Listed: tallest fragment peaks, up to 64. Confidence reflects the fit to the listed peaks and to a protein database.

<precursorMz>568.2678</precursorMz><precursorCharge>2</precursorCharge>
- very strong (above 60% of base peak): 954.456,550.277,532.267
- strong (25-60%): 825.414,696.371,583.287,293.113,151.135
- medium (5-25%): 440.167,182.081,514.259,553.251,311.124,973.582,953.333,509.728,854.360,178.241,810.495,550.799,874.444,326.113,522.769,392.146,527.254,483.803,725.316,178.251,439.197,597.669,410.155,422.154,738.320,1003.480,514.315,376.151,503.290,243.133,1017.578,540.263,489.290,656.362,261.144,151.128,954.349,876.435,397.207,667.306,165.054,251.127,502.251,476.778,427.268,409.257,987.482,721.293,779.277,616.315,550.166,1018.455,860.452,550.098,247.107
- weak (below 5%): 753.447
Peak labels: 182.081 is y1, 293.113 is y2-H2O, 311.124 is y2, 397.207 is b4, 422.154 is y3-H2O, 440.167 is y3, 553.251 is y4, 583.287 is b5, 696.371 is b6, 825.414 is b7, 854.360 is y6, 954.456 is b8
Best match: APIDWIEEY
ID confidence: 0.99
PTMs: none
Chemical formula: C54H74N10O17
Calculated monoisotopic mass: 1134.5233 Da
Cleavages seen: 6 of 8
Protein: Alpha-1,3/1,6-mannosyltransferase ALG2 (ALG2, Q9H553)
Protein positions: 157-165
Taxon: Homo sapiens
Stretches of unproven order: A1-I3

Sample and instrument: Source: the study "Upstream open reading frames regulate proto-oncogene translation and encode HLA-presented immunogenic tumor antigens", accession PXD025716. The origin of the sample is Homo sapiens. Experimental condition: material: CD34-enriched hematopoietic progenitor cells from mobilized blood; clinical group: benign (no hematological malignancy); extract: HLA class I peptides (W6/32 immunoaffinity); method: nano-LC-MS/MS, Orbitrap Fusion Lumos, CID, positive. Keep in mind that nobody digested this sample with a protease before measuring it. Peptides were fragmented with CID.